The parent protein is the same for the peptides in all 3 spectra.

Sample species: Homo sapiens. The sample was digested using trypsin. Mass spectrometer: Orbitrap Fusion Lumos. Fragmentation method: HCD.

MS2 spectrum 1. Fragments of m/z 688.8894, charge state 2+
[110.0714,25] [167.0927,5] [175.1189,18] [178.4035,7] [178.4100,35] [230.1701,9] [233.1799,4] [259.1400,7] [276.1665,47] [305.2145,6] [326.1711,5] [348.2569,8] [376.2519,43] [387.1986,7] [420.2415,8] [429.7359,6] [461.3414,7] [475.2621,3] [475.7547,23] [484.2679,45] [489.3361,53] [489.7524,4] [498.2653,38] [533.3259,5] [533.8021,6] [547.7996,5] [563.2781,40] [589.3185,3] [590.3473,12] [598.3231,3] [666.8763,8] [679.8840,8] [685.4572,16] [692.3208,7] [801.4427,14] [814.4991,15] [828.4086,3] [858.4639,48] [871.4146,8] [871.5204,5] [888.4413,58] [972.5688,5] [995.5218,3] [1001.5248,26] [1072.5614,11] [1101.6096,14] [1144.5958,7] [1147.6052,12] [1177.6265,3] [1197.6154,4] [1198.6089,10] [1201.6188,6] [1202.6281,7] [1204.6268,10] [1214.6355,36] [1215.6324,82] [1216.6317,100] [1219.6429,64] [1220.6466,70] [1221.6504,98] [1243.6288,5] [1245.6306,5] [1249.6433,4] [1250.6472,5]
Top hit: [TMTpro]-ALPVEGTETR, 0.99
Interpreted peaks: 175.1189 = y1, 276.1665 = y2, 563.2781 = y5, 692.3208 = y6, 888.4413 = y8, 1001.5248 = y9, 376.2519 = b1, 489.3361 = b2, 685.4572 = b4, 814.4991 = b5, 871.5204 = b6, 972.5688 = b7, 1101.6096 = b8, 259.1400 = y2-NH3, 387.1986 = y3-H2O, 871.4146 = y8-NH3, 348.2569 = a1, 461.3414 = a2, 679.8840 = precursor-H2O²⁺, 326.1711 = int PVE, 305.2145 = whole tag

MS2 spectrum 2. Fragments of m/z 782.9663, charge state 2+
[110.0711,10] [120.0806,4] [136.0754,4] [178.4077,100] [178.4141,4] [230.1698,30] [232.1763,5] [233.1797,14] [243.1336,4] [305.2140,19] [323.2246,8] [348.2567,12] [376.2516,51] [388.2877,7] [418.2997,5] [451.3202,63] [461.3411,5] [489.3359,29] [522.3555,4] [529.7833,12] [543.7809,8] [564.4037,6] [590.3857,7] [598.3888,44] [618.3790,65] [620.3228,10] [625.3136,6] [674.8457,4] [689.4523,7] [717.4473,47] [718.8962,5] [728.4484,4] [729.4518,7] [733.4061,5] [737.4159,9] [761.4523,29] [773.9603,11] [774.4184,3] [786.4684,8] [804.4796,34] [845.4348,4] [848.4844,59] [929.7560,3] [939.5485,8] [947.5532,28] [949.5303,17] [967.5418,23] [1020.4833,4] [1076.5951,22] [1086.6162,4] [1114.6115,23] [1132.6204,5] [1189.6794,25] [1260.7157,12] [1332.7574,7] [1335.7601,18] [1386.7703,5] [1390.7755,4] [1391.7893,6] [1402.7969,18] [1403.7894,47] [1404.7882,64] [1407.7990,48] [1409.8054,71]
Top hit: [TMTpro]-ALEVSYFK[TMTpro], 0.99
Interpreted peaks: 451.3202 = y1, 598.3888 = y2, 761.4523 = y3, 848.4844 = y4, 947.5532 = y5, 1076.5951 = y6, 1189.6794 = y7, 376.2516 = b1, 489.3359 = b2, 618.3790 = b3, 717.4473 = b4, 804.4796 = b5, 967.5418 = b6, 1114.6115 = b7, 786.4684 = b5-H2O, 949.5303 = b6-H2O, 348.2567 = a1, 461.3411 = a2, 590.3857 = a3, 689.4523 = a4, 939.5485 = a6, 1086.6162 = a7, 773.9603 = precursor-H2O²⁺, 243.1336 = int LE, 120.0806 = immonium F, 136.0754 = immonium Y, 305.2140 = whole tag

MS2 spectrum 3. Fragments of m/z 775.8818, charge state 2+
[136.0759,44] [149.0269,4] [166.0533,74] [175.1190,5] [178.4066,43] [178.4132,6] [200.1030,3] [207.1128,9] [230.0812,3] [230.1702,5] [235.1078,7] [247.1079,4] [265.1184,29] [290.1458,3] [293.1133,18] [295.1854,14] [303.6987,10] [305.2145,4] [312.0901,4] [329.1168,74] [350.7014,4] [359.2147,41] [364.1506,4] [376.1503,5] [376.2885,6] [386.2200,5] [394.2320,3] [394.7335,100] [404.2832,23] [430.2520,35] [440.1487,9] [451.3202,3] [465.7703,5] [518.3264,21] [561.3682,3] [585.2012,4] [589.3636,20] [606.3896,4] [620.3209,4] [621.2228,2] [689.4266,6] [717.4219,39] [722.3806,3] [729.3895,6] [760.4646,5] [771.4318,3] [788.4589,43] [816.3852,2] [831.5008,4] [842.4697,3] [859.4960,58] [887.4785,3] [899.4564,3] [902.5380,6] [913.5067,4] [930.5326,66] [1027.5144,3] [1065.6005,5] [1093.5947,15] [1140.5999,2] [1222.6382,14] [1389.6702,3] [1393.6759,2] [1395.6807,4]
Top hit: [TMTpro]-VNAQAAAYEYM[Oxidation], 0.99
Interpreted peaks: 166.0533 = y1, 329.1168 = y2, 621.2228 = y4, 404.2832 = b1, 518.3264 = b2, 589.3636 = b3, 717.4219 = b4, 788.4589 = b5, 859.4960 = b6, 930.5326 = b7, 1093.5947 = b8, 1222.6382 = b9, 265.1184 = y2-CH4SO, 440.1487 = y3-H2O, 771.4318 = b5-NH3, 842.4697 = b6-NH3, 913.5067 = b7-NH3, 376.2885 = a1, 561.3682 = a3, 689.4266 = a4, 760.4646 = a5, 831.5008 = a6, 902.5380 = a7, 1065.6005 = a8, 200.1030 = int AQ, 207.1128 = int AY-CO, 235.1078 = int AY, 293.1133 = int YE, 364.1506 = int AYE, 136.0759 = immonium Y, 305.2145 = whole tag

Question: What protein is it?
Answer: COP9 signalosome complex subunit 5 (COPS5, Q92905).

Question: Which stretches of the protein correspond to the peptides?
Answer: ALPVEGTETR (97-106), VNAQAAAYEYM (107-117), ALEVSYFK (223-230).

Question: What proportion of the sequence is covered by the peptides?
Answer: 29 of its 334 residues (9%).